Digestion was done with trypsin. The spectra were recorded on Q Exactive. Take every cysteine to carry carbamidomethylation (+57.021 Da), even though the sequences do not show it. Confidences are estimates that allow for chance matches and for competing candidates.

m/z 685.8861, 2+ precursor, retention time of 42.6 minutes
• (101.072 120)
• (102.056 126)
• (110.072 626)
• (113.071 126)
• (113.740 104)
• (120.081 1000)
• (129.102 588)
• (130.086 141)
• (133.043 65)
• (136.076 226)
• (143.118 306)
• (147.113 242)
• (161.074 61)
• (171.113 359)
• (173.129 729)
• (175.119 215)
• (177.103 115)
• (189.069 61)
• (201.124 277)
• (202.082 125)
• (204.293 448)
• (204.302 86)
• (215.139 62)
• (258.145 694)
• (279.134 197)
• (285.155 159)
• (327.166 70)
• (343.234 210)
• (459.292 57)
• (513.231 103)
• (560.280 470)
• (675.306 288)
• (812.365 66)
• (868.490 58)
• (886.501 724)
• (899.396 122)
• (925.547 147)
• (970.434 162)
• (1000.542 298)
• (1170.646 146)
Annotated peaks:
* 147.113 = y1
* 886.501 = y8
* 1000.542 = y9
* 1170.646 = y11
* 201.124 = b2
* 258.145 = b3
* 129.102 = y1-H2O
* 130.086 = y1-NH3
* 868.490 = y8-H2O
* 173.129 = a2
* 285.155 = internal GLN
* 327.166 = internal PTQ
* 513.231 = internal PTQAD
* 101.072 = immonium Q
Rank 1: SLGLNPTQADVKK - 90%
Formula: C59H103N17O20; Calculated monoisotopic mass: 1369.7565 Da; Precursor error: +0.8 ppm; Intensity explained: 43%; Backbone bonds with an ion: 5 of 12; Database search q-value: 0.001; Precursor neutral mass: 1369.758 Da